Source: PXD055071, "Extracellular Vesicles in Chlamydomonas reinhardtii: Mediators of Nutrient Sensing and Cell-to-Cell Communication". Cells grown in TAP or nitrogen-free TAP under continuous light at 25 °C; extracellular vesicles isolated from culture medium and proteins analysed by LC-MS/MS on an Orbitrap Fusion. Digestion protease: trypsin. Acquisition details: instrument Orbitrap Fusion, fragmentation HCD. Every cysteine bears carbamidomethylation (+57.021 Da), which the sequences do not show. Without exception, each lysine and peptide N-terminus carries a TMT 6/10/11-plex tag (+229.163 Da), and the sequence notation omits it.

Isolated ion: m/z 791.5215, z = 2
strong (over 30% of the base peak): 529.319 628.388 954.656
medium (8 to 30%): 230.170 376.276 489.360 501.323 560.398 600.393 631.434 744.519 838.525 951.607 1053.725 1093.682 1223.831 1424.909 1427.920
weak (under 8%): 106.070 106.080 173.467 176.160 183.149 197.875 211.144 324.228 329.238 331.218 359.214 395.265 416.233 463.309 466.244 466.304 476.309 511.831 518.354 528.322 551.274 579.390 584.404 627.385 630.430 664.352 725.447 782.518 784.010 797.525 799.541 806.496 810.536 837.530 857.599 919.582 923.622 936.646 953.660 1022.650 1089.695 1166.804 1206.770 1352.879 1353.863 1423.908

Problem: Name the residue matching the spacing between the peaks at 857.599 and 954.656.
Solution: Between the peaks lies a gap of 97.057, matching proline (P), for which the residue mass is 97.053.

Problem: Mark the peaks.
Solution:
376.276 → y1
489.360 → y2
560.398 → y3
631.434 → y4
744.519 → y5
857.599 → y6
954.656 → y7
1053.725 → y8
1166.804 → y9
1223.831 → y10
359.214 → b1
416.233 → b2
529.319 → b3
628.388 → b4
725.447 → b5
838.525 → b6
951.607 → b7
1022.650 → b8
1093.682 → b9
1206.770 → b10
331.218 → a1
501.323 → a3
600.393 → a4
782.518 → p-H2O(2+)
183.149 → internal PL-CO
211.144 → internal PL
324.228 → internal PLI
395.265 → internal PLIA
466.304 → internal PLIAA
579.390 → internal PLIAAI
230.170 → tag ion

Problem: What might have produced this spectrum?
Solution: EGLVPLIAAIK
P(correct): 0.99

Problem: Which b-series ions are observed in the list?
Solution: b1, b2, b3, b4, b5, b6, b7, b8, b9 and b10.